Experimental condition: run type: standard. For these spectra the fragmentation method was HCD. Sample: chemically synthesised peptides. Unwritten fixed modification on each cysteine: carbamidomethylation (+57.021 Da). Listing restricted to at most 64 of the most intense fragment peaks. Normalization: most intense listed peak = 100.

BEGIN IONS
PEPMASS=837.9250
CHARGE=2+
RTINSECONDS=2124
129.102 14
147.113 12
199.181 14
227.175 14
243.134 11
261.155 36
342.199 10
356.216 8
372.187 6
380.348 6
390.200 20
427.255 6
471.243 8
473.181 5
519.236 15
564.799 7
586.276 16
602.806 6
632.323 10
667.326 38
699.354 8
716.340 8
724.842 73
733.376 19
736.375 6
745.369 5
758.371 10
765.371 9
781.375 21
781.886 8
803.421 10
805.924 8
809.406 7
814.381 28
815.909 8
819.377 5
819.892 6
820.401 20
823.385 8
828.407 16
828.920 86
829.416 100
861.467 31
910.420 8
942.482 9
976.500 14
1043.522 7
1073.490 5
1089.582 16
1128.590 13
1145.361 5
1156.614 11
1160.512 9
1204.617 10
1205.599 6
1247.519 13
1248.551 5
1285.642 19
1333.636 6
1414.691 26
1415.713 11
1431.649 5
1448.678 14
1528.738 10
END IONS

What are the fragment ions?
y1 147.113; y2 261.155; y3 390.200; y4 519.236; y5 632.323; y6 733.376; y7 861.467; y8 976.500; y9 1089.582; y10 1204.617; y10 2+ 602.806; y11 1333.636; y11 2+ 667.326; y12 1448.678; y12 2+ 724.842; y13 2+ 781.375; b2 227.175; b3 342.199; b4 471.243; b5 586.276; b6 699.354; b7 814.381; b8 942.482; b9 1043.522; b10 1156.614; b11 1285.642; b12 1414.691; b13 1528.738; y1-H2O 129.102; y3-H2O 372.187; y6-NH3 716.340; y12-NH3 1431.649; a2 199.181; p-H2O 2+ 828.920; p-NH3 2+ 829.416; int(LE) 243.134

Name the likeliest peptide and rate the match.
LLDEDLDKTLEENK (confidence 0.99)